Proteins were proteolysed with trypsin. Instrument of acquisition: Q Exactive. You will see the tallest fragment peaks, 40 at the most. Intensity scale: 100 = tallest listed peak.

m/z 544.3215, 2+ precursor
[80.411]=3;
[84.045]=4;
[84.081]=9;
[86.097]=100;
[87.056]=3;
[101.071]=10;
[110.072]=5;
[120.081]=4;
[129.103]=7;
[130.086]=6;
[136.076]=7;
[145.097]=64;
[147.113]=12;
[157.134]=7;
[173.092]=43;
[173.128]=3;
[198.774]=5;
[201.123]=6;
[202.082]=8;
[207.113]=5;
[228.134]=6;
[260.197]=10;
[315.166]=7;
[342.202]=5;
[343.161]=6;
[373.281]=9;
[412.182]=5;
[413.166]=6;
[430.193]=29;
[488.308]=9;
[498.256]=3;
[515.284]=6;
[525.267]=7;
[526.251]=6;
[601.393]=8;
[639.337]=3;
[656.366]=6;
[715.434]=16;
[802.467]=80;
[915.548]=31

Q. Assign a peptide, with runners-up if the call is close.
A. TAISNLDILK
Probability correct: 0.99
Other contenders: none found

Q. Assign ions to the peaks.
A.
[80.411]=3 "n/a";
[84.045]=4 "n/a";
[84.081]=9 "immonium K-NH3";
[86.097]=100 "immonium L/I";
[87.056]=3 "immonium N";
[101.071]=10 "n/a";
[110.072]=5 "n/a";
[120.081]=4 "n/a";
[129.103]=7 "y1-H2O";
[130.086]=6 "y1-NH3";
[136.076]=7 "n/a";
[145.097]=64 "a2";
[147.113]=12 "y1";
[157.134]=7 "n/a";
[173.092]=43 "b2";
[173.128]=3 "int. IS-CO";
[198.774]=5 "n/a";
[201.123]=6 "int. IS";
[202.082]=8 "int. SN";
[207.113]=5 "n/a";
[228.134]=6 "int. NL";
[260.197]=10 "y2";
[315.166]=7 "int. ISN";
[342.202]=5 "int. LDI";
[343.161]=6 "int. NLD";
[373.281]=9 "y3";
[412.182]=5 "n/a";
[413.166]=6 "n/a";
[430.193]=29 "int. SNLD";
[488.308]=9 "y4";
[498.256]=3 "n/a";
[515.284]=6 "n/a";
[525.267]=7 "n/a";
[526.251]=6 "n/a";
[601.393]=8 "y5";
[639.337]=3 "n/a";
[656.366]=6 "n/a";
[715.434]=16 "y6";
[802.467]=80 "y7";
[915.548]=31 "y8"